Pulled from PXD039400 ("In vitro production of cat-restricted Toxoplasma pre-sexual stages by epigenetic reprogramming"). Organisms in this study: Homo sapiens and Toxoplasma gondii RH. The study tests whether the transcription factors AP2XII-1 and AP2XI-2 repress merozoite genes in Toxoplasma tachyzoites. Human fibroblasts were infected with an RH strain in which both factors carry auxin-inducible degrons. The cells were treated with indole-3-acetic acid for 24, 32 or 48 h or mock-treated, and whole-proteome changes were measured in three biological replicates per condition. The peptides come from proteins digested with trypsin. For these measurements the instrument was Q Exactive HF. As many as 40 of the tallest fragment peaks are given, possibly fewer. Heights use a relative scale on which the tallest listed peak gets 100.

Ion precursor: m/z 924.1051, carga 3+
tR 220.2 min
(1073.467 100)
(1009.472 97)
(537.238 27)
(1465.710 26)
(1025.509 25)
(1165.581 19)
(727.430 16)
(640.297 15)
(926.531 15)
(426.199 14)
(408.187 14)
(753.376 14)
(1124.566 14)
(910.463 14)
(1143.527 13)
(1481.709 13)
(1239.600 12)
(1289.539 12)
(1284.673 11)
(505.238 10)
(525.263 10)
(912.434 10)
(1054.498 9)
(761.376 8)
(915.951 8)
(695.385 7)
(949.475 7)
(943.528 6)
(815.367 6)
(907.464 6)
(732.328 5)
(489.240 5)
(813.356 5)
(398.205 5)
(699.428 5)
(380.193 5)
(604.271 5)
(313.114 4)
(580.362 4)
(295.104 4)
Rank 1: AN[Ammonia-loss]GSIVDLLTVNETASEPPM[Oxidation]QDAENR
Estimated confidence: 35%
Not ruled out: another sequence or form 65%
Annotation: 489.240 = y4+, 604.271 = y5+, 732.328 = y6+, 1073.467 = y9+, 537.238 = y9++, 1289.539 = y11+, 1009.472 = y18++, 313.114 = b4+, 426.199 = b5+, 525.263 = b6+, 640.297 = b7+, 753.376 = b8+, 815.367 = y7-CH4SO+, 505.238 = y9-CH4SO++, 295.104 = b4-H2O+, 408.187 = b5-H2O+, 398.205 = a5+